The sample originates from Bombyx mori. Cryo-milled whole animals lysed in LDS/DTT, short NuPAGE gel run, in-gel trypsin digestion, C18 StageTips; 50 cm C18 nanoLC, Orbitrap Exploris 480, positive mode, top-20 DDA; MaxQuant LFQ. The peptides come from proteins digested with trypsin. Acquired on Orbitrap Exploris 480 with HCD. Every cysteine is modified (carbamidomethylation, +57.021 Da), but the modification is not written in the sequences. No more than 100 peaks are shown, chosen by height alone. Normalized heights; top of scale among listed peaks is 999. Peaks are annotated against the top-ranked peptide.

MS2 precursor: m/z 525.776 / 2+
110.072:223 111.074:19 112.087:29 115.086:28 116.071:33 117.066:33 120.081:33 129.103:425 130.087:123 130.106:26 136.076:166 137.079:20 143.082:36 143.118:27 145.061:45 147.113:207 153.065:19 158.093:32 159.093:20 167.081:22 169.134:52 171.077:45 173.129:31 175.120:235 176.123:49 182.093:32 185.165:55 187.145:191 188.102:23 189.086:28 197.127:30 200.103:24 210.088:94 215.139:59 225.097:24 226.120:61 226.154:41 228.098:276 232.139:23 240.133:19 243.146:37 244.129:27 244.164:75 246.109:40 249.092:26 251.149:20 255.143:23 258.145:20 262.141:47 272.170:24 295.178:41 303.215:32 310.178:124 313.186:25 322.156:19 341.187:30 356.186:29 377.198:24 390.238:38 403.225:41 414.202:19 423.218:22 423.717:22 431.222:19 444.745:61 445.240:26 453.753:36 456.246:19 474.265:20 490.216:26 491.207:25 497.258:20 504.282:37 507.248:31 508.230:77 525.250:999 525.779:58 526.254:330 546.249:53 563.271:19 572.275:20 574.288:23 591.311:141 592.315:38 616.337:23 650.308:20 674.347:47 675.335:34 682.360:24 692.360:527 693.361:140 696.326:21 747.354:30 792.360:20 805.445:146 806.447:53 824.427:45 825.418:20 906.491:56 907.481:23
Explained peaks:
147.113	y1 +K
262.141	y2 +D
390.238	y3 +K
504.282	y4 +N
591.311	y5 +S
692.360	y6 +T
805.445	y7 +I
403.225	y7++
906.491	y8 +T
453.753	y8++
145.061	b2 +GS
246.109	b3 +T
129.103	y1-H2O
130.087	y1-NH3
244.129	y2-H2O
574.288	y5-NH3
674.347	y6-H2O
675.335	y6-NH3
444.745	y8-H2O++
445.240	y8-NH3++
228.098	b3-H2O
341.187	b4-H2O
117.066	a2
525.779	p++
130.106	y1-H2O 13C
592.315	y5 13C
693.361	y6 13C
806.447	y7 13C
First choice: GSTITSNKDK
Confidence: very high, 99%
Elemental formula: C42H75N13O18; Theoretical neutral mass: 1049.5353 Da; Intensity explained: 39%; Bonds covered: 8 of 9; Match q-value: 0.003; Protein: Heat shock protein hsp20.1 (Hsp20.1, Q5R1P6); Taxon: Bombyx mori; Neutral mass: 1049.537 Da; Cleavage: one end was not made by the enzyme